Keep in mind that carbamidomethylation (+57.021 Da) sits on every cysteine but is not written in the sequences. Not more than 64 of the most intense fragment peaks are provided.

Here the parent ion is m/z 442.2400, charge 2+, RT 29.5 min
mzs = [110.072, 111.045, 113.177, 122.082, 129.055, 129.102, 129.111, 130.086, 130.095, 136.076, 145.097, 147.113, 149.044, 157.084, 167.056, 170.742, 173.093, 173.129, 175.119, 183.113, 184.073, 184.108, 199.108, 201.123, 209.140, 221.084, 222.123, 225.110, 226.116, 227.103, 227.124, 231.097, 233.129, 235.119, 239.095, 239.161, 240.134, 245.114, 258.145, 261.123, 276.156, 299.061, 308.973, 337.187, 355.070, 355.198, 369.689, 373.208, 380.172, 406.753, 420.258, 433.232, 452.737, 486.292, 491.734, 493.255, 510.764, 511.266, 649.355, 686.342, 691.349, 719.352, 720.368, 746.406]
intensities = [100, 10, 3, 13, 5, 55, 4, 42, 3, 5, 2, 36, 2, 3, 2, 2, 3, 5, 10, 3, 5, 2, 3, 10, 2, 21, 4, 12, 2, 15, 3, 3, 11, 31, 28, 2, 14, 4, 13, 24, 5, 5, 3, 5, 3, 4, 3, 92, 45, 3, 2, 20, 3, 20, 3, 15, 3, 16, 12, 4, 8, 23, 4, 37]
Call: HPYLPEK
Estimated confidence: 99%
Mods: none
Monoisotopic mass: 882.4600 Da
Mass error: +6.2 ppm
Intensity explained: 73%
Backbone bonds with an ion: 6 of 6
Taxon: Homo sapiens
Order not fixed by the main ion series: none
Peak assignments: imm(H) = 110.072 | y1-H2O = 129.102 | y1-NH3 = 130.086 | imm(Y) = 136.076 | y1 = 147.113 | internal-PE-CO = 199.108 | internal-PE = 227.103 | internal-PY-CO = 233.129 | b2 = 235.119 | y2-H2O = 258.145 | internal-PY = 261.123 | y2 = 276.156 | y3-H2O = 355.198 | y3 = 373.208 | b3-H2O = 380.172 | p-H2O 2+ = 433.232 | y4 = 486.292 | b4-H2O = 493.255 | b4 = 511.266 | y5 = 649.355 | b6-H2O = 719.352 | y6 = 746.406

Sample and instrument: Sample: Homo sapiens. The method of fragmentation was HCD.